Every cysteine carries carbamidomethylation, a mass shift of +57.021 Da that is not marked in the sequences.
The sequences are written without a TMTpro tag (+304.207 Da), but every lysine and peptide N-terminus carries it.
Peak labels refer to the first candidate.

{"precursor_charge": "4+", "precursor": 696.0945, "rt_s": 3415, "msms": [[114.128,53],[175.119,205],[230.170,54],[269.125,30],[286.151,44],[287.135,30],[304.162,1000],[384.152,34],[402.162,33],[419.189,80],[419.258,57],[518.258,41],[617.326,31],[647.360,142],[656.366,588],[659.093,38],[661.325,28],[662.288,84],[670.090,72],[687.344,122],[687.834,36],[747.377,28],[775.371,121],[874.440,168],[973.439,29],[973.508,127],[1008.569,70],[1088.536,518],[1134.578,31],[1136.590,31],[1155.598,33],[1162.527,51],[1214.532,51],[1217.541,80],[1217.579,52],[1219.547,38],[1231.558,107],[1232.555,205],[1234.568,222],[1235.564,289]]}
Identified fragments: -
Plausible peptides: unassigned

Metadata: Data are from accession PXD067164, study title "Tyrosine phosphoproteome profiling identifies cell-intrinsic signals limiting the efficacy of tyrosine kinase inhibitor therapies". Sample organism: Homo sapiens. Sample conditions: material: cultured cancer cells; medium: RPMI-1640 with 10% FBS; extract: phosphotyrosine peptide immunoprecipitation then Fe-NTA enrichment. The peptides result from digestion with trypsin. Measured on Orbitrap Exploris 480 (HCD).